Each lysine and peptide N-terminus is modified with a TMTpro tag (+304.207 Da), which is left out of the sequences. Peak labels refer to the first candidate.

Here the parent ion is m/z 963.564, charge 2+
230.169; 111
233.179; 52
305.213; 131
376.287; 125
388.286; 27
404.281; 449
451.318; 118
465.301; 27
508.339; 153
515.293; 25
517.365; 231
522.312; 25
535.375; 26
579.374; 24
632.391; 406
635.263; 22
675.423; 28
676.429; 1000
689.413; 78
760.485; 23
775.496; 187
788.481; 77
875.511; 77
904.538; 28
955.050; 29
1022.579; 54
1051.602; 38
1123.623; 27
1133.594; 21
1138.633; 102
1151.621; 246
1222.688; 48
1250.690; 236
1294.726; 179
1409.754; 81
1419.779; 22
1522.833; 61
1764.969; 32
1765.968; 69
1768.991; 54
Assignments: {"y1 +K": 451.32, "y2 +G": 508.34, "y3 +A": 579.37, "y4 +P": 676.43, "y5 +V": 775.50, "y6 +E": 904.54, "y7 +F": 1051.60, "y8 +S": 1138.63, "y10 +GV": 1294.73, "y11 +N(+0.98)": 1409.75, "y12 +L": 1522.83, "b1 +V": 404.28, "b2 +L": 517.37, "b3 +N(+0.98)": 632.39, "b4 +G": 689.41, "b5 +V": 788.48, "b6 +S": 875.51, "b7 +F": 1022.58, "b8 +E": 1151.62, "b9 +V": 1250.69, "a1": 376.29, "a5": 760.49, "a8": 1123.62, "a9": 1222.69, "prec-NH3 2+": 955.05, "tag ion": 305.21}
Assignment: VLN(+0.98)GVSFEVPAGK (confident)
Modified residues: deamidation on N3
Calculated monoisotopic mass: 1925.1119 Da
Cleavages seen: 12 of 12
Species: Mus musculus

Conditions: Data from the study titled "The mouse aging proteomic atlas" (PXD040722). The sample comes from Mus musculus. Sample details: strain: C57BL/6J; genotype: wild type; mixed in run: ages 6, 15, 24 and 30 months. The protein sample was treated with trypsin for digestion. MS used: Orbitrap Fusion Lumos.